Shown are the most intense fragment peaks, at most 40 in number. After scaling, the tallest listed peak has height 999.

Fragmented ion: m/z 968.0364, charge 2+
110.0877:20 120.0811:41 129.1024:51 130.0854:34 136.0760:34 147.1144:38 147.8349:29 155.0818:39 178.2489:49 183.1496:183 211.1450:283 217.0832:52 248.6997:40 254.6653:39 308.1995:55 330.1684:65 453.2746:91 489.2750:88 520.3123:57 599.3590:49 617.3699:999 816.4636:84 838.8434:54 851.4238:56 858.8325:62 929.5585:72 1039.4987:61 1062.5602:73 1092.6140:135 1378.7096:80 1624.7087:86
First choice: PLIEAGYVYIAQPPLYK, probability 99%
Modified residues: none; Formula: C95H143N19O24; Calculated monoisotopic mass: 1934.0553 Da; Explained intensity: 68%; Bonds covered: 8 of 16; Order not fixed by the main ion series: P1-L2, I3-E4, A5-V8, A11-Q12, P14-Y16
Peak annotations: 129.1024 (y1-H2O); 130.0854 (y1-NH3); 136.0760 (imm Y); 147.1144 (y1); 183.1496 (a2); 211.1450 (b2); 308.1995 (internal-PPL); 453.2746 (b4); 520.3123 (y4); 617.3699 (y5); 816.4636 (y7); 929.5585 (y8); 1092.6140 (y9)

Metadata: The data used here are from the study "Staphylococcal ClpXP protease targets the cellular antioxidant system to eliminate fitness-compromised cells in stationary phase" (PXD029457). Source species: Staphylococcus aureus. The digestion used trypsin. MS/MS acquired on Orbitrap Fusion Lumos.